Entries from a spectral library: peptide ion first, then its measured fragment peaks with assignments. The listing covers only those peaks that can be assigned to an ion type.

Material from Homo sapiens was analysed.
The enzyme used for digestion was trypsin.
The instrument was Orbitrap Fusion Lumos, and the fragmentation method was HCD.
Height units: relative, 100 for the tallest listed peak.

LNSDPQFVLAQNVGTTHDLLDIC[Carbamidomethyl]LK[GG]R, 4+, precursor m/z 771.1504
200.104   19 int(AQ)
226.118   37 int(PQ)
228.134   35 b2
360.230   22 int(FVL)
451.232   19 y6-17^2+
655.300   37 b6
690.372   49 y4
698.873   29 y10^2+
802.375   62 b7
828.433   89 y13^2+
828.932   100 y13^2+ 13C
877.963   31 y14^2+
883.429   26 b8-18
901.442   71 b8
918.483   52 y6
934.992   64 y15^2+
990.502   69 y16-17^2+
996.508   31 b9-18
1034.532   88 y17^2+
1091.075   75 y18^2+
1144.646   35 y8
Match confidence: 99%